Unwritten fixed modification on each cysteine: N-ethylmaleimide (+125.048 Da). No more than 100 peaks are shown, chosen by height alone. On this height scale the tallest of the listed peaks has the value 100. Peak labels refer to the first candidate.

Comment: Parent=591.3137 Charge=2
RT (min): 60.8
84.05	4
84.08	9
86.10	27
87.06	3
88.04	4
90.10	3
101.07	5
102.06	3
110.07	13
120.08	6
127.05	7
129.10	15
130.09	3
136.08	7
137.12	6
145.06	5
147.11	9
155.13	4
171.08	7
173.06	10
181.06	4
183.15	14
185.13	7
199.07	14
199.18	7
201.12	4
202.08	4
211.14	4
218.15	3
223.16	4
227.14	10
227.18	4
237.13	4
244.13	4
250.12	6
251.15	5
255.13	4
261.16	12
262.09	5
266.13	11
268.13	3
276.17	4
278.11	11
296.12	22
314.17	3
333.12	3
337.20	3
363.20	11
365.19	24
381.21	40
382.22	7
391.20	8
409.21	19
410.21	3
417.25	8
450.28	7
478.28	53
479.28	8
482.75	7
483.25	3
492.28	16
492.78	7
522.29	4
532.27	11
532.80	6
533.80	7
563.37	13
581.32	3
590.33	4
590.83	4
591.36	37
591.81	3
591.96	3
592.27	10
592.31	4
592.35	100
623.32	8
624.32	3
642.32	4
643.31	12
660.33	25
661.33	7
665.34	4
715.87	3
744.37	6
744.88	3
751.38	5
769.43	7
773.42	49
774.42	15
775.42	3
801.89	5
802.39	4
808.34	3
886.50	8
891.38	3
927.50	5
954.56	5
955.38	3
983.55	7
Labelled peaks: 147.11 -> y1, 261.16 -> y2, 417.25 -> y4, 532.27 -> y5, 660.33 -> y6, 773.42 -> y7, 886.50 -> y8, 983.55 -> y9, 492.28 -> y9 2+, 199.07 -> b2, 296.12 -> b3, 409.21 -> b4, 522.29 -> b5, 129.10 -> y1-H2O, 130.09 -> y1-NH3, 244.13 -> y2-NH3, 642.32 -> y6-H2O, 643.31 -> y6-NH3, 181.06 -> b2-H2O, 278.11 -> b3-H2O, 391.20 -> b4-H2O, 171.08 -> a2, 268.13 -> a3, 381.21 -> a4, 84.05 -> immonium Q-NH3, 84.08 -> immonium K-NH3, 86.10 -> immonium L/I, 87.06 -> immonium N, 88.04 -> immonium D, 101.07 -> immonium Q, 382.22 -> a4 isotope, 410.21 -> b4 isotope, 492.78 -> y9 2+ isotope, 661.33 -> y6 isotope, 774.42 -> y7 isotope, 775.42 -> y7 2nd isotope
Sequence: [+26.0157]-DGPILQDGVNK (70%)

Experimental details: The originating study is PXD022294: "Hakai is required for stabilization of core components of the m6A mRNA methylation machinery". The biological source of the sample is Drosophila melanogaster. Recorded for this sample: strain: S2R+; material: cells; silac mix: Hakai knockdown (heavy) vs lacZ control knockdown (light), forward. The protease used was trypsin. The spectra come from Q Exactive Plus, and fragmentation was by HCD.